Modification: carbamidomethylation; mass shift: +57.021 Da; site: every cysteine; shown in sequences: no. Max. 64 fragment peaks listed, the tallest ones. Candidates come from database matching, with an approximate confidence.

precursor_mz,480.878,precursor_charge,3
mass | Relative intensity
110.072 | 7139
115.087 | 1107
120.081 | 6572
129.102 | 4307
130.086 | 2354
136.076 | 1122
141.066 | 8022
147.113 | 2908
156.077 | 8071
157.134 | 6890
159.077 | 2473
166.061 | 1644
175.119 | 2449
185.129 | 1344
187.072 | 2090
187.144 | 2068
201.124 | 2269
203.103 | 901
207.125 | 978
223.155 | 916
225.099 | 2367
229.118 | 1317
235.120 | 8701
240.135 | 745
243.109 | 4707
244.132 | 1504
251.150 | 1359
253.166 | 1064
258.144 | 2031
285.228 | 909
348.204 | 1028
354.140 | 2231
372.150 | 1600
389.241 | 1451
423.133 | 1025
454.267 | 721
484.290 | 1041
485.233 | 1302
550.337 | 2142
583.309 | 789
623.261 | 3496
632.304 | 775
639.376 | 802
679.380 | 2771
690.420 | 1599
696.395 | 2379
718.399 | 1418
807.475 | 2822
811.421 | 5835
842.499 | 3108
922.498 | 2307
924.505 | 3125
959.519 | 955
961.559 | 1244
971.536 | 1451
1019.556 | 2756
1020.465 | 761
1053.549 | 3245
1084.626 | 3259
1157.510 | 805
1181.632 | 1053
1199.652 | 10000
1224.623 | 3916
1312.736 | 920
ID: ADPHLCDFLESH
How sure: 0.99
Mods: only the fixed ones; Elemental formula: C62H89N17O21S; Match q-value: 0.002; Peptide ends: one end was not made by the enzyme; Order not fixed by the main ion series: A1-D2, H4-D7
Identified fragments: Imm-H = 110.072 | Imm-F = 120.081 | y1 = 156.077 | a2 = 159.077 | b2 = 187.072 | y2-H2O = 225.099 | y2 = 243.109 | PHL internal = 348.204 | y3-H2O = 354.140 | y3 = 372.150 | CDF internal = 423.133 | y4 = 485.233 | PHLCD internal = 623.261 | y5 = 632.304 | y9 = 1157.510

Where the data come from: This sample is of Mus musculus origin. Conditions of this sample: strain: C57BL/6; material: knee joint cartilage; health: osteoarthritis (anterior cruciate ligament transection). The digestion used trypsin. The peptides were measured on Q Exactive HF.